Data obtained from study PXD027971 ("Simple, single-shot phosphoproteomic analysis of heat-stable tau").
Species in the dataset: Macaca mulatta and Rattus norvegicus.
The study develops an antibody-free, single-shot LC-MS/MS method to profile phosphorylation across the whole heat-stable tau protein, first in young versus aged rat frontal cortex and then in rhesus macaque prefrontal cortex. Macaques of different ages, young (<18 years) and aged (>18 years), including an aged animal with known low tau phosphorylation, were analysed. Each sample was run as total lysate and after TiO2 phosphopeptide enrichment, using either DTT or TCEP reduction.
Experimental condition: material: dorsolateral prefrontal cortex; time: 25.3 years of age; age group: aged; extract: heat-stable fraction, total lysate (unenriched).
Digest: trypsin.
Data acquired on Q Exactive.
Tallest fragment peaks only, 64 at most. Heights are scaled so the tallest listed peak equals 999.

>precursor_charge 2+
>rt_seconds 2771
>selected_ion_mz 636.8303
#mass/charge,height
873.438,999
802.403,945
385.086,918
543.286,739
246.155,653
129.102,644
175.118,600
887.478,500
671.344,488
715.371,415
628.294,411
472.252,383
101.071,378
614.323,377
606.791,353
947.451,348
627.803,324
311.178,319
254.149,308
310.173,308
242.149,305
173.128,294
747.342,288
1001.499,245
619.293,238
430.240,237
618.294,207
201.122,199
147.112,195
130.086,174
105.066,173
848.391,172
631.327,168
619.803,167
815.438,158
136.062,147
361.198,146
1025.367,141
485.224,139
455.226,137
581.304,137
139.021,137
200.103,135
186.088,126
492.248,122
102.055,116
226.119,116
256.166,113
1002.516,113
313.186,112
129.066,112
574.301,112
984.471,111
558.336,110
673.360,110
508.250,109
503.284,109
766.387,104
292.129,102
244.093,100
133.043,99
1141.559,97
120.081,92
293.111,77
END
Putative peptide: ASLQASTAAPEAR
Probability: 99%
PTMs: none | Elemental formula: C52H89N17O20 | Precursor mass error: -0.7 ppm | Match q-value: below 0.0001 | Protein match: AMP deaminase (AMPD2, F6VKG7) | Location: 75-87 | Taxon: Macaca mulatta | Measured neutral mass: 1271.646 Da | Residues whose order the peaks leave open: A1-L3, P10-E11
What each peak is:
873.438,y9
802.403,y8
543.286,y5
246.155,y2
175.118,y1
715.371,y7
472.252,y4
101.071,immonium Q
614.323,y6
254.149,b3-H2O
1001.499,y10
455.226,y4-NH3
492.248,y10-H2O^2+
102.055,immonium E
313.186,LQA internal
984.471,y10-NH3